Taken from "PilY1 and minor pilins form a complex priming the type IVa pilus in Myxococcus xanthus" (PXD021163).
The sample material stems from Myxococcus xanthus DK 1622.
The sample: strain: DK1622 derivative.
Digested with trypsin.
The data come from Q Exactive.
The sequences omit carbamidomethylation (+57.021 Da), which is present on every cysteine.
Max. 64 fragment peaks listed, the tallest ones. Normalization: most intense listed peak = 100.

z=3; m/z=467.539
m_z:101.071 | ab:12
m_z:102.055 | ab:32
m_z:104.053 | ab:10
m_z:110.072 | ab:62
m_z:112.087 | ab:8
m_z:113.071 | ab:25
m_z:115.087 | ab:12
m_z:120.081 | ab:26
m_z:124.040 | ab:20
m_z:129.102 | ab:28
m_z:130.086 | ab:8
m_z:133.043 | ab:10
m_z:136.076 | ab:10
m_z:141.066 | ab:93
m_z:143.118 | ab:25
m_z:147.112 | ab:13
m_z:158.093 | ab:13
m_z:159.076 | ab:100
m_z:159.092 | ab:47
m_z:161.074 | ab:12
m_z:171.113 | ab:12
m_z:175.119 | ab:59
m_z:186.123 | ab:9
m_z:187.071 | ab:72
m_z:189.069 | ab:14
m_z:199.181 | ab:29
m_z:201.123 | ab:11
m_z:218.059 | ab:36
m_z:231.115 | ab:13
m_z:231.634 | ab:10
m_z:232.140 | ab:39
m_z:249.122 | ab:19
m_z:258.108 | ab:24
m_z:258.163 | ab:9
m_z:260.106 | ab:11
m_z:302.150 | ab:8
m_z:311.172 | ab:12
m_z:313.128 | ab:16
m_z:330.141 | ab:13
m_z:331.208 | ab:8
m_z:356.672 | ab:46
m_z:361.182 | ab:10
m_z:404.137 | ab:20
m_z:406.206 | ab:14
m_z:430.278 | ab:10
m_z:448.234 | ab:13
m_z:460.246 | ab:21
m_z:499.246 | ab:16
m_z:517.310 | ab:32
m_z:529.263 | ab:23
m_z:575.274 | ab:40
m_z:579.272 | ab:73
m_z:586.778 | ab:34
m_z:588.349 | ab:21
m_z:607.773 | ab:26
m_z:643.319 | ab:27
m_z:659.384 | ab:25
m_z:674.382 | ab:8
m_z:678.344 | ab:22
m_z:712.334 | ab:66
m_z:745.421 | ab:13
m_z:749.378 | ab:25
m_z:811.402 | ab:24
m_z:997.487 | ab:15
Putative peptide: GEGCWVHDVEGR [firm]
Mods: only the fixed ones | Calculated monoisotopic mass: 1399.5939 Da | Taxon: Myxococcus xanthus | Neutral mass: 1399.595 Da | Residues whose order the peaks leave open: G1-E2, G3-C4
Fragment assignments:
102.055  imm. E
110.072  imm. H
112.087  imm. R-NH3
133.043  imm. C(cam)
158.093  y1-NH3
159.076  a2
159.092  imm. W
175.119  y1
187.071  b2
218.059  internal GC
232.140  y2
356.672  y6++
361.182  y3
404.137  internal GCW
406.206  y7++
460.246  y4
499.246  y8++
575.274  y5
607.773  y10++
712.334  y6
811.402  y7
997.487  y8
Probably mixed in: ADAVMCLR, charge 2, m/z 468.23; its peaks: b3 258.108, y3 448.234, y4 579.272, y5 678.344, y6 749.378